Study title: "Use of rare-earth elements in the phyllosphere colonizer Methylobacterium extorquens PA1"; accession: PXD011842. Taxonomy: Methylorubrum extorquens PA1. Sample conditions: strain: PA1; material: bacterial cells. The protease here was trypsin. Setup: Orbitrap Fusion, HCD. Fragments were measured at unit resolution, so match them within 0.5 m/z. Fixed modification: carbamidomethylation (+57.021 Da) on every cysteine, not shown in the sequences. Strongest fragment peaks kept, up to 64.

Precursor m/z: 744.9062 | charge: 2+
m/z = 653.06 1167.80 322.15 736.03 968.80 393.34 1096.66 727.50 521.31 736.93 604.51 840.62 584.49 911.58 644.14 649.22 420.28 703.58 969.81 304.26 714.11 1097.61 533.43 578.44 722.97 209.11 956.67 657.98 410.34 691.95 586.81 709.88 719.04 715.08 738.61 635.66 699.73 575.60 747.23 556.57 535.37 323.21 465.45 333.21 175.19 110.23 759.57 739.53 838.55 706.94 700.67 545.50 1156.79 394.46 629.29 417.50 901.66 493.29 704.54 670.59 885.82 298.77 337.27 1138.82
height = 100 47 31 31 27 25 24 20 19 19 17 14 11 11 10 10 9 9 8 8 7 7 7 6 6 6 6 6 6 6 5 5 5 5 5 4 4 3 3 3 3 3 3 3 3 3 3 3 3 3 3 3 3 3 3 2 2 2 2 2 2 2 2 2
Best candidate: ALHAQGAHVALSGTR
Estimated confidence: near certain
Mods: none
Cleavages seen: 12 of 14
Observed mass: 1487.798 Da
Peak annotations:
| m/z | ion |
|---|---|
| 110.23 | immonium H |
| 175.19 | y1 |
| 304.26 | b3-H2O |
| 322.15 | b3 |
| 333.21 | y3 |
| 393.34 | b4 |
| 394.46 | b4 M+1 |
| 420.28 | y4 |
| 493.29 | a5 |
| 521.31 | b5 |
| 533.43 | y5 |
| 578.44 | b6 |
| 584.49 | y12++ |
| 604.51 | y6 |
| 644.14 | y13-H2O++ |
| 649.22 | b7 or b14-H2O++ |
| 653.06 | y13++ |
| 703.58 | y7 |
| 704.54 | y7 M+1 |
| 736.03 | p-H2O++ |
| 840.62 | y8 |
| 911.58 | y9 |
| 956.67 | b10 |
| 968.80 | y10 |
| 969.81 | y10 M+1 |
| 1096.66 | y11 |
| 1097.61 | y11 M+1 |
| 1138.82 | b12-H2O |
| 1156.79 | b12 |
| 1167.80 | y12 |